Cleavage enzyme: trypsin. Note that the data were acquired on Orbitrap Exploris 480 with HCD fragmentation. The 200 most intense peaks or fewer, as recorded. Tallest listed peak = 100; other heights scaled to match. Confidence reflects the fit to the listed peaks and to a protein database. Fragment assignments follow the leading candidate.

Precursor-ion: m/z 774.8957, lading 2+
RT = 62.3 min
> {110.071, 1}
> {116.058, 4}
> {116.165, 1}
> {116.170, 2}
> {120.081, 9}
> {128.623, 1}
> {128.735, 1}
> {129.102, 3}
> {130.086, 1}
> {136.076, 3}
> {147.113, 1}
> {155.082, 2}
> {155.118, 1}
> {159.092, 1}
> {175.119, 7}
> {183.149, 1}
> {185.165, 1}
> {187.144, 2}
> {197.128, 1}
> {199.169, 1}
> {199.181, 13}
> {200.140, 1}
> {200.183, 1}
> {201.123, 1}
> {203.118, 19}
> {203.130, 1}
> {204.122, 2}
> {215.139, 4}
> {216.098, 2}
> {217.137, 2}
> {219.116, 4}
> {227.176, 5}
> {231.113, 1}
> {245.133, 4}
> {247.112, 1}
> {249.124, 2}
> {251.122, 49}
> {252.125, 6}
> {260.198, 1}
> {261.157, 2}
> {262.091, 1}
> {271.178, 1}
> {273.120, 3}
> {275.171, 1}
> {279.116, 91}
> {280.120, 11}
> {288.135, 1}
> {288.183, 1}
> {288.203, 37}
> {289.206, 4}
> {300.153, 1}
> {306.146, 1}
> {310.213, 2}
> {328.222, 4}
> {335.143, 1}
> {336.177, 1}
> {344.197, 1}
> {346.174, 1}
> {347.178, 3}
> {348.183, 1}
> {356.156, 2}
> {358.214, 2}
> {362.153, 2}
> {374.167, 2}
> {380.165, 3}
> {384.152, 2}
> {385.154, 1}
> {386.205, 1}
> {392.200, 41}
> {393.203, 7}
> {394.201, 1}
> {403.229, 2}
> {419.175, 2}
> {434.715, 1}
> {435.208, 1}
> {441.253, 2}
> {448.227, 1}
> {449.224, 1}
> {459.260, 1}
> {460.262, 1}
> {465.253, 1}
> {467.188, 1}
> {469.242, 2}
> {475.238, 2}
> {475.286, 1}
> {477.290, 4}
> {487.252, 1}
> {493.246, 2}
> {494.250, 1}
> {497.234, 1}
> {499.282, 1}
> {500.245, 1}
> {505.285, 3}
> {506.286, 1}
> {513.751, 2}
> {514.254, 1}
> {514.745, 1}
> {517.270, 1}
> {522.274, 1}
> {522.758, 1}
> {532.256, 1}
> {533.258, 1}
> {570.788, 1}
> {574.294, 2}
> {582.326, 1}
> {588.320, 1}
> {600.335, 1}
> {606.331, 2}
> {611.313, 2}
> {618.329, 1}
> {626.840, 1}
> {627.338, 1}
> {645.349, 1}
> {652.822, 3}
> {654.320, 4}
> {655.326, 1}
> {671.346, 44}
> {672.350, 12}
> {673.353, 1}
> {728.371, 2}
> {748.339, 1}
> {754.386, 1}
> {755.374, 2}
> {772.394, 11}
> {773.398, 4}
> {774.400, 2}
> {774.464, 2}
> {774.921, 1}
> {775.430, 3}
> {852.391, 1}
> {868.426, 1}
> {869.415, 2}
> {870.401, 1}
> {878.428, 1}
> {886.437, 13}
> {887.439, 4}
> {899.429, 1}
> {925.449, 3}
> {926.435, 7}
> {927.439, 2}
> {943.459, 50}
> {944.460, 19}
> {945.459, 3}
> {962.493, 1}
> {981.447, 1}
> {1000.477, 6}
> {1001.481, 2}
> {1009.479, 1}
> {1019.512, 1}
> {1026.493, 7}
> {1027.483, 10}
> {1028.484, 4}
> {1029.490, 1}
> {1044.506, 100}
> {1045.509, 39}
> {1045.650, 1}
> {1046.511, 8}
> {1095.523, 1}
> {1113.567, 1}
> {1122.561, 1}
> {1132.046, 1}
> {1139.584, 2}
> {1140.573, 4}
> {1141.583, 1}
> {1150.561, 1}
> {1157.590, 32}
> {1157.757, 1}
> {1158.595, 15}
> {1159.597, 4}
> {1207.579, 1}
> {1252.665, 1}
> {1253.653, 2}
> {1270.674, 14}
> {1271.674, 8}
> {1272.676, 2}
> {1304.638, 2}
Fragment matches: 175.119 y1+ +R, 288.203 y2+ +L, 403.229 y3+ +D, 517.270 y4+ +N, 574.294 y5+ +G, 671.346 y6+ +P, 772.394 y7+ +T, 886.437 y8+ +N, 943.459 y9+ +G, 1044.506 y10+ +T, 522.758 y10++, 1157.590 y11+ +I, 1270.674 y12+ +L, 279.116 b2+ +FM, 392.200 b3+ +L, 505.285 b4+ +I, 606.331 b5+ +T, 271.178 y2-NH3+, 386.205 y3-NH3+, 500.245 y4-NH3+, 654.320 y6-NH3+, 754.386 y7-H2O+, 755.374 y7-NH3+, 868.426 y8-H2O+, 869.415 y8-NH3+, 434.715 y8-H2O++, 435.208 y8-NH3++, 925.449 y9-H2O+, 926.435 y9-NH3+, 1026.493 y10-H2O+, 1027.483 y10-NH3+, 513.751 y10-H2O++, 1139.584 y11-H2O+, 1140.573 y11-NH3+, 570.788 y11-NH3++, 1252.665 y12-H2O+, 1253.653 y12-NH3+, 626.840 y12-H2O++, 588.320 b5-H2O+, 645.349 b6-H2O+, 251.122 a2+, 477.290 a4+, 155.082 PG internal, 187.144 IT-CO internal, 197.128 IT-H2O internal, 199.181 LI-CO internal, 215.139 IT internal, 216.098 NT internal, 217.137 ML-CO internal, 227.176 LI internal, 245.133 ML internal, 273.120 TGN internal, 310.213 LIT-H2O internal, 328.222 LIT internal, 358.214 MLI internal, 374.167 TGNT internal, 384.152 PGND internal, 459.260 MLIT internal, 497.234 PGNDL internal, 120.081 imm(F), 200.183 LI-CO internal isotope, 252.125 a2+ isotope, 280.120 b2+ isotope, 289.206 y2+ isotope, 385.154 PGND internal isotope, 393.203 b3+ isotope, 460.262 MLIT internal isotope, 506.286 b4+ isotope, 514.254 y10-H2O++ isotope, 627.338 y12-H2O++ isotope, 655.326 y6-NH3+ isotope, 672.350 y6+ isotope, 673.353 y6+ 2nd isotope, 773.398 y7+ isotope, 774.400 y7+ 2nd isotope, 887.439 y8+ isotope, 927.439 y9-NH3+ isotope, 944.460 y9+ isotope, 945.459 y9+ 2nd isotope, 1028.484 y10-NH3+ isotope, 1029.490 y10-NH3+ 2nd isotope, 1045.509 y10+ isotope, 1046.511 y10+ 2nd isotope, 1141.583 y11-NH3+ isotope, 1158.595 y11+ isotope, 1159.597 y11+ 2nd isotope, 1271.674 y12+ isotope, 1272.676 y12+ 2nd isotope
First choice: FMLITGNTPGNDLR
ID confidence: 0.99
Formula: C67H109N19O21S; Cleavages seen: 12 of 13; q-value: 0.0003; Neutral mass: 1547.777 Da; Order taken from the database: F1-M2
Looks chimeric with: M(ox)VPGMGGAMDLVTGAK (2+, m/z 775.87): 147.113 y1+, 247.112 b2+, 275.171 y3+, 475.286 y5+, 962.493 y10+, 1019.512 y11+, 1150.561 y12+, 1207.579 y13+, 1304.638 y14+